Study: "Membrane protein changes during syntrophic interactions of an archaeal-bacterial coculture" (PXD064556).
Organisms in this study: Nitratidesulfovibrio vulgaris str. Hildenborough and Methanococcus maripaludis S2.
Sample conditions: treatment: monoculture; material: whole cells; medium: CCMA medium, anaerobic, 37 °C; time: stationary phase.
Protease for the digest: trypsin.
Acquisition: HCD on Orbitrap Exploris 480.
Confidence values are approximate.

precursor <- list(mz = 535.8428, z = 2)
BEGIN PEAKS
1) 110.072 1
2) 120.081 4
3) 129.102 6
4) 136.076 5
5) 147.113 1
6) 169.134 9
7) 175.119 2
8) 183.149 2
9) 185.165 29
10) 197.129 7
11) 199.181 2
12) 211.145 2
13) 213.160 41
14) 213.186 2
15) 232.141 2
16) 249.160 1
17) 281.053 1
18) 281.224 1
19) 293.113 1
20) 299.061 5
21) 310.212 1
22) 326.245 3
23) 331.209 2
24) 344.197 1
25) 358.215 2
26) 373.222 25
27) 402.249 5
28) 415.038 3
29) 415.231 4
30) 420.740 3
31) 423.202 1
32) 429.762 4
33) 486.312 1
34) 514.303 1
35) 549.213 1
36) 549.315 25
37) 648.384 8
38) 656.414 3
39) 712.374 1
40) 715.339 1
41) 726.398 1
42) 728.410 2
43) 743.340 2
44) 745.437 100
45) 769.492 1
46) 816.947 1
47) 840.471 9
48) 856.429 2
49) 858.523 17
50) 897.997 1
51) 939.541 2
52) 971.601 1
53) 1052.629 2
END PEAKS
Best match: VIIPVFAVGR - 99%
Modified residues: none
Mass error: +5.8 ppm
Observed mass: 1069.671 Da
What each peak is: imm F at 120.081; int PV-28 at 169.134; y1 at 175.119; int IP-28 at 183.149; a2 at 185.165; int PV at 197.129; int IP at 211.145; b2 at 213.160; y2 at 232.141; int IPV at 310.212; b3 at 326.245; y3 at 331.209; int PVF at 344.197; y7^2 at 373.222; y4 at 402.249; y8^2 at 429.762; y9^2 at 486.312; int PVFAV at 514.303; y5 at 549.315; y6 at 648.384; y7-17 at 728.410; y7 at 745.437; y8 at 858.523; y9 at 971.601